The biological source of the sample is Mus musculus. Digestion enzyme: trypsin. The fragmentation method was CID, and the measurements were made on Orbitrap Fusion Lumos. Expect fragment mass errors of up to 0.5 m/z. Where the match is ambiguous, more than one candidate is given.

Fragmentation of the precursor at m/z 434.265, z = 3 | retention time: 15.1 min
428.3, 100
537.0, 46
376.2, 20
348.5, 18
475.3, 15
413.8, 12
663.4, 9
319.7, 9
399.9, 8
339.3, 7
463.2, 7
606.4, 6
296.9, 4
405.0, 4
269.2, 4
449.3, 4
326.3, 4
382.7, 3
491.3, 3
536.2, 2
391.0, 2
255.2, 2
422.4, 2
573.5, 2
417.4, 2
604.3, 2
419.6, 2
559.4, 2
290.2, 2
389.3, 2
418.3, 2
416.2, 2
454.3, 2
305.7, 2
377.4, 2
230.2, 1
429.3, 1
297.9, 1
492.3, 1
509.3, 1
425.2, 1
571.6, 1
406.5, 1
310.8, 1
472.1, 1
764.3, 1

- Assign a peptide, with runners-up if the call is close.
  1. [+229.1629]-IGHTGMVK[+229.1629] (99%)

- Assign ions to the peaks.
  269.2 is b3 2+, 319.7 is b4 2+, 339.3 is b5-H2O 2+, 348.5 is b5 2+, 376.2 is y1, 377.4 is y1 iso1, 382.7 is y5 2+, 413.8 is b6 2+, 428.3 is parent-H2O 3+, 463.2 is b7 2+, 475.3 is y2, 606.4 is y3, 663.4 is y4

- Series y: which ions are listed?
  y1, y2, y3, y4 and y5.